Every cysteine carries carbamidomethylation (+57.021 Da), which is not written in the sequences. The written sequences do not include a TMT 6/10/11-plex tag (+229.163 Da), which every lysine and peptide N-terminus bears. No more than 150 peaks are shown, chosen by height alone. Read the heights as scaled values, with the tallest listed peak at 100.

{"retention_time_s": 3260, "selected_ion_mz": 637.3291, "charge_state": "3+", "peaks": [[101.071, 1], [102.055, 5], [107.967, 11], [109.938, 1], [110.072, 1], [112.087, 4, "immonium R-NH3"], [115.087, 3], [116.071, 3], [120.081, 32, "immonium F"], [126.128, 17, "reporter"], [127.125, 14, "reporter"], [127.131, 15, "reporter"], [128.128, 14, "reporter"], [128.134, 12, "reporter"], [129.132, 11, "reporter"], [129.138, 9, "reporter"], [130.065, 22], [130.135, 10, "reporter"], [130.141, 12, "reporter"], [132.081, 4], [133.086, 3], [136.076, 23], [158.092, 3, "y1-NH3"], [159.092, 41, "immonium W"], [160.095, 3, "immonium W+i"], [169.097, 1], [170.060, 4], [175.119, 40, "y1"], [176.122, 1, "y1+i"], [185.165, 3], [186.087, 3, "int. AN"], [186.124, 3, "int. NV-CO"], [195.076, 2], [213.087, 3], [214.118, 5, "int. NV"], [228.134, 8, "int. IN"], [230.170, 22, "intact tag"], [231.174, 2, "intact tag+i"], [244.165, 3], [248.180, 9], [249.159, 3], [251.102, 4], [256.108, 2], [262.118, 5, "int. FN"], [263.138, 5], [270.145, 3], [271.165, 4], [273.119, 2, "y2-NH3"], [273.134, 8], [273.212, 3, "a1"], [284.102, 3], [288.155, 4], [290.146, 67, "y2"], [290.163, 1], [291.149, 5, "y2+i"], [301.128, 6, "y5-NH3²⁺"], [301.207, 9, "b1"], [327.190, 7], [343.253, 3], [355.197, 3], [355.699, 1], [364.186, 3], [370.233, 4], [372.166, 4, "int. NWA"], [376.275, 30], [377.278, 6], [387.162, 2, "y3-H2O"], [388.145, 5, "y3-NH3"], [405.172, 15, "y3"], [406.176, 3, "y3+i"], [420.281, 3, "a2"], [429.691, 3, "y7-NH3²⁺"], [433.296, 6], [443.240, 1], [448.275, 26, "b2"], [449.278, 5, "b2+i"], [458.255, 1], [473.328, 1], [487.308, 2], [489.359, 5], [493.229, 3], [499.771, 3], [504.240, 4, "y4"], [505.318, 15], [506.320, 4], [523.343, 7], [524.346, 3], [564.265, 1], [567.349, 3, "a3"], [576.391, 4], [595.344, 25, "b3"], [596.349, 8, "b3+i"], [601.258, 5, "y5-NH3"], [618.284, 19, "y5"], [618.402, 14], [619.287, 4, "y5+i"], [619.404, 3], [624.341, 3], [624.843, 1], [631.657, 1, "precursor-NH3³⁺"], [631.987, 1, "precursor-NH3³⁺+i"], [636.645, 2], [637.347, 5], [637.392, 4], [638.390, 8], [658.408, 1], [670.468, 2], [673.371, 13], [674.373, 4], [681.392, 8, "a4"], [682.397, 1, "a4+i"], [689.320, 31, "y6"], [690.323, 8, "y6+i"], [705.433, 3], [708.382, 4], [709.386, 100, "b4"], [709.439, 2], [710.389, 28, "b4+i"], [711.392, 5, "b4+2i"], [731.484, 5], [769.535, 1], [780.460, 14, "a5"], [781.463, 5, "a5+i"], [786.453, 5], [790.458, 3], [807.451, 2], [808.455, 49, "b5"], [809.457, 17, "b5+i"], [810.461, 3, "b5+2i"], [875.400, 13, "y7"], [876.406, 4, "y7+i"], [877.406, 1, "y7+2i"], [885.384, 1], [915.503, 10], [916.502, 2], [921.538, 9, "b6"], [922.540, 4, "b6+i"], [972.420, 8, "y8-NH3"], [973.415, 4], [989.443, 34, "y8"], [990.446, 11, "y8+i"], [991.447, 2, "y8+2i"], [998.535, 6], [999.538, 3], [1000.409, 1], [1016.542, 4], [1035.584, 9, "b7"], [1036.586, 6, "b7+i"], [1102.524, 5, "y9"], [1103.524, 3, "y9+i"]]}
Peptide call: AFFNVINWANVN[+0.9840]DR
Probability: 0.99
Not ruled out: none
Modified residues: deamidation on N12
Molecular formula: C85[13C]4H129N22[15N]O24
Theoretical neutral mass: 1908.9685 Da
Precursor error: -1.6 ppm
Share of listed intensity explained: 71%
Backbone bonds with an ion: 13 of 13
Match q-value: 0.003
Order taken from the database: none

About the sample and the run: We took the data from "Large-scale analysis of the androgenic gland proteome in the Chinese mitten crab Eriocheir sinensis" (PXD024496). The specimen is from Eriocheir sinensis. The sample: material: androgenic gland. Enzyme used for proteolysis: trypsin. Fragment spectra were generated by HCD and measured on Q Exactive HF.